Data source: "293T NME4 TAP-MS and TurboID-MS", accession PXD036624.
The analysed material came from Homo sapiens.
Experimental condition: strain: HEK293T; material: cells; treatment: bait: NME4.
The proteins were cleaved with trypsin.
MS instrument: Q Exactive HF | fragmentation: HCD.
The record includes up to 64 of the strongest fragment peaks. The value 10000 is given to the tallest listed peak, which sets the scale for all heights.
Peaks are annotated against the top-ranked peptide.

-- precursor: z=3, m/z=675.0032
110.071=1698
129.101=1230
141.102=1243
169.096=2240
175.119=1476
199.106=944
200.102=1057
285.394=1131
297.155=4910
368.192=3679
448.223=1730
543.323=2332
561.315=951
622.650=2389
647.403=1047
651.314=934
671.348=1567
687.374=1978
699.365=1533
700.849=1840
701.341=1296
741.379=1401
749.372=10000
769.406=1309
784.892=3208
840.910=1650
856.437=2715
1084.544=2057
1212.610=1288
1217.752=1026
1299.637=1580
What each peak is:
| m/z | ion |
|---|---|
| 749.372 | y14 2+ |
| 297.155 | PAQ internal |
| 368.192 | APAQ internal |
| 784.892 | y15 2+ |
| 856.437 | y7 |
| 169.096 | AP internal |
| 1084.544 | y9 |
| 700.849 | y13 2+ |
| 448.223 | y3 |
| 110.071 | imm(H) |
| 1299.637 | y12 |
| 175.119 | y1 |
| 769.406 | y6 |
| 1212.610 | y11 |
| 141.102 | AP-CO internal |
| 200.102 | AQ internal |
| 561.315 | y4 |
| 199.106 | PT internal |
Match: SAPAQAPTSGADLSAHLW[+15.9949]AR [0.70]